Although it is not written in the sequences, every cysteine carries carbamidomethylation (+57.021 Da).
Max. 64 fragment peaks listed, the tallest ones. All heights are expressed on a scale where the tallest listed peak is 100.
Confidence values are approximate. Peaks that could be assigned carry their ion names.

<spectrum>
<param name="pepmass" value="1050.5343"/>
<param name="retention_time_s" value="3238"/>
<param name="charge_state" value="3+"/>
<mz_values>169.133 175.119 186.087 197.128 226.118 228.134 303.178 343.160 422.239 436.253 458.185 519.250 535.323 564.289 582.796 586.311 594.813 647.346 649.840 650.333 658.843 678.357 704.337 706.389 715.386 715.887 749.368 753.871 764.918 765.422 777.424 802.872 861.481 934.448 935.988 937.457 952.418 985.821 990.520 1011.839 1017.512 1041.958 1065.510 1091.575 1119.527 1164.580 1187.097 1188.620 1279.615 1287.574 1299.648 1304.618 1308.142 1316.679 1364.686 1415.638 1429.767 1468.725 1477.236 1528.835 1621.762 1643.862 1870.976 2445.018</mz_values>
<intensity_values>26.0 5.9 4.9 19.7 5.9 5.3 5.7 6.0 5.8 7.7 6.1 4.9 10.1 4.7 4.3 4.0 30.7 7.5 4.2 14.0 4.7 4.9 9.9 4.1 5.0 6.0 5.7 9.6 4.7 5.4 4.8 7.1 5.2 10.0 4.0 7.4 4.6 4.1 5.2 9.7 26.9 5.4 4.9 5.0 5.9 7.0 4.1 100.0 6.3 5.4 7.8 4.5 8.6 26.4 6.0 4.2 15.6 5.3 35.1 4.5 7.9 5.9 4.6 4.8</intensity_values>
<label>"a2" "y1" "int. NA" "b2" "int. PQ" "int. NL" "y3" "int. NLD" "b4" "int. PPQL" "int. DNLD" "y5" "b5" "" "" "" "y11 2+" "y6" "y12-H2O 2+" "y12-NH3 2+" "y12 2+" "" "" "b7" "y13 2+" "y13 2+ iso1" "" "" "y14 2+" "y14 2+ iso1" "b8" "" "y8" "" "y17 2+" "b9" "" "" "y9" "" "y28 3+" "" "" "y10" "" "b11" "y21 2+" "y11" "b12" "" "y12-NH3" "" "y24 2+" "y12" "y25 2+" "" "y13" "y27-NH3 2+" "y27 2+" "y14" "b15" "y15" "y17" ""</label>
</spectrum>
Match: VPPQLGNACNLDNLDVLQPTETIKSEAGR
Reliability: 50%
Also possible: VPPQIGNACNLDNLDVLQPTETIKSEAGR (confidence 50%)
Measured neutral mass: 3148.581 Da

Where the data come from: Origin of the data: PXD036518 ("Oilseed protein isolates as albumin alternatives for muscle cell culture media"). Conditions of this sample: organism: Brassica napus; material: rapeseed protein isolate; extract: alkaline extraction, acid precipitation, soluble at pH 7.2, ultrafiltration 3 kDa. The digesting enzyme was trypsin. Fragment spectra were generated by HCD and measured on Orbitrap Exploris 480.